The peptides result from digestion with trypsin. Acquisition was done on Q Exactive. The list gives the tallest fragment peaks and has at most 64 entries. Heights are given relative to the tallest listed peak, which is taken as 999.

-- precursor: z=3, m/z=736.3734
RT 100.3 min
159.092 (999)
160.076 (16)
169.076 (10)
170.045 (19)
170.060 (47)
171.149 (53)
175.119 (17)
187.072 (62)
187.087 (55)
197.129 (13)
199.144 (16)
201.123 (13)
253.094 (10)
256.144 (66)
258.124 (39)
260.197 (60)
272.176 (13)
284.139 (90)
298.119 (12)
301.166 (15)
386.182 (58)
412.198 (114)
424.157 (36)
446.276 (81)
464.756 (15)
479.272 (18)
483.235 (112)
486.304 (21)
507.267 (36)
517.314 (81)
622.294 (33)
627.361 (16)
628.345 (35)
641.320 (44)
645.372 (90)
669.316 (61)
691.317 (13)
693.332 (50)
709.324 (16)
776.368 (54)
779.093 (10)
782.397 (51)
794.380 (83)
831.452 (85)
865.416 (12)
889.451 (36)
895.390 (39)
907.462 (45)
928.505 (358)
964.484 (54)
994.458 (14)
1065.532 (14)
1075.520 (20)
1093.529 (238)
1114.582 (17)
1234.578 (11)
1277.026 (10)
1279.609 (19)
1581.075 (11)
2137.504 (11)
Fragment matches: 159.092 = immonium W, 171.149 = a2, 187.072 = int. DA, 199.144 = b2, 253.094 = int. HD, 256.144 = int. WP-CO, 258.124 = int. AW, 260.197 = y2, 284.139 = int. WP, 386.182 = int. WQA, 412.198 = int. PWQ, 424.157 = int. NGHD, 446.276 = y3, 464.756 = y7^2, 479.272 = a5, 483.235 = int. PWQA, 507.267 = b5, 517.314 = y4, 622.294 = b6, 628.345 = y5-NH3, 645.372 = y5, 669.316 = int. PWQAW, 693.332 = b7, 776.368 = b8-H2O, 782.397 = int. PWQAWL, 794.380 = b8, 831.452 = y6, 889.451 = b9-H2O, 907.462 = b9, 928.505 = y7, 964.484 = b10, 1065.532 = a11, 1075.520 = b11-H2O, 1093.529 = b11, 1114.582 = y8, 1279.609 = b12
Candidate peptides: {"VVNGHDATLGEWPWQAWLK": "99%"}
Explained intensity: 88%; Measured neutral mass: 2206.098 Da; Order not shown by the fragments: N3-H5, L18-K19